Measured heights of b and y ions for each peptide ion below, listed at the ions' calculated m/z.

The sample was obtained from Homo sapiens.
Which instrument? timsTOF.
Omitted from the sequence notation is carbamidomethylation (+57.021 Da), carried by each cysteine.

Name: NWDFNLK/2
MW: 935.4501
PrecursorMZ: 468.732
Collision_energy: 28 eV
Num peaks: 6
260.197 68 y2
374.240 49 y3
521.308 67 y4
563.225 43 b4
636.335 100 y5
822.414 25 y6

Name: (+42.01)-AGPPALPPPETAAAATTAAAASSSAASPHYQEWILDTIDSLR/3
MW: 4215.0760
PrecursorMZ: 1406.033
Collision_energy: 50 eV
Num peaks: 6
268.129 57 b3
365.182 100 b4
436.219 60 b5
523.298 69 y9++
549.303 98 b6
646.356 21 b7

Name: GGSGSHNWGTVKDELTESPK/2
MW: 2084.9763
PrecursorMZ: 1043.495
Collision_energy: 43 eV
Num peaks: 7
331.198 68 y3
483.195 91 b6
597.238 100 b7
783.317 74 b8
1046.536 95 y9
1168.549 65 b12
1303.674 80 y12